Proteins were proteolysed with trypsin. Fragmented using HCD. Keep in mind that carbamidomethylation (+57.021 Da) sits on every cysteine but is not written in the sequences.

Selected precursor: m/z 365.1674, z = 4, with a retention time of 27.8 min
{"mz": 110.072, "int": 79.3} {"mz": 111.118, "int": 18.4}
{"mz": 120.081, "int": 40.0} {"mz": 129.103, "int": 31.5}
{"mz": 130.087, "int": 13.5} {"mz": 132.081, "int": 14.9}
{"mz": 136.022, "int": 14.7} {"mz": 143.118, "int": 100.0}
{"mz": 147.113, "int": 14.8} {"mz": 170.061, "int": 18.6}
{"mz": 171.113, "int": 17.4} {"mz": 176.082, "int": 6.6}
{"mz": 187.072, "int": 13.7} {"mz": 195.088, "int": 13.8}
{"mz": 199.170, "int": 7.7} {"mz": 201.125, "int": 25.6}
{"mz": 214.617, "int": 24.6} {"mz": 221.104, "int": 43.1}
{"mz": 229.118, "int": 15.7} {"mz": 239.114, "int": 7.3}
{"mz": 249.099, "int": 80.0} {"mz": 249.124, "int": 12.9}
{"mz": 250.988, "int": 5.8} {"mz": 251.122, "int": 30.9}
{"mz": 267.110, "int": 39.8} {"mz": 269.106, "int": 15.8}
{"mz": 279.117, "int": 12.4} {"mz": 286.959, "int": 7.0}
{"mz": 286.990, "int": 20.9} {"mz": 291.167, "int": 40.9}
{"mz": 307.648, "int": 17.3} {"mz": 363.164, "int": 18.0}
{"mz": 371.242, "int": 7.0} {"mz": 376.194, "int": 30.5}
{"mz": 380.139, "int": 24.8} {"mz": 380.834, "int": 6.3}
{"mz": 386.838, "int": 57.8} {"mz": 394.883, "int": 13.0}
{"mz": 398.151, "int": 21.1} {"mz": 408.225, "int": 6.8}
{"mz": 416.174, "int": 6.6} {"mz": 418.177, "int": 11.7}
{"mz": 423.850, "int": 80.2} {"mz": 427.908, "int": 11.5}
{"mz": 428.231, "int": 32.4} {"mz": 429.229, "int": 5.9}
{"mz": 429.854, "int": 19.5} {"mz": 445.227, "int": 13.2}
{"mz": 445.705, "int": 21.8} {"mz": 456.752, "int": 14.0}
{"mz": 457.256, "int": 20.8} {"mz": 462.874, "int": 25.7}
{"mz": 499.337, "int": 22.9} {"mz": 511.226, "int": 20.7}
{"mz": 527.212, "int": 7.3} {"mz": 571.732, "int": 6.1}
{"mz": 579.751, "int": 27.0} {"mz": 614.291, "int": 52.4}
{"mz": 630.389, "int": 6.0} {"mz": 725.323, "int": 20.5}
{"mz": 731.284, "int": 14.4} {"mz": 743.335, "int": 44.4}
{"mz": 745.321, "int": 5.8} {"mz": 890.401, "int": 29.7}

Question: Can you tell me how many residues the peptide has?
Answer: Length: 13 residues.

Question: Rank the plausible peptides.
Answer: AVEHMFEGEHGSK
ID confidence: 0.99

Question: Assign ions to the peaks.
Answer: imm H (110.07), imm F (120.08), y1-H2O (129.10), y1-NH3 (130.09), a2 (143.12), y1 (147.11), b2 (171.11), int(EG) (187.07), int(HG) (195.09), int(VE-CO) (201.13), y4^2+ (214.62), int(VE) (229.12), int(EH-CO) (239.11), int(EH-H2O) (249.10), int(MF-CO) (251.12), int(EH) (267.11), int(HM) (269.11), int(MF) (279.12), y3 (291.17), y6^2+ (307.65), y7-H2O^2+ (363.16), int(EHM-H2O) (380.14), y10^3+ (386.84), int(EHM) (398.15), int(HMF) (416.17), y11^3+ (429.85), y8^2+ (445.71), y12^3+ (462.87), y9^2+ (511.23), y10^2+ (579.75), y6 (614.29), y7-H2O (725.32), y7 (743.34), y8 (890.40)

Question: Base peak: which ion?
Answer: The ion observed at m/z 143.118 is a2. It represents the first 2 residues (AV), charge 1+, minus CO.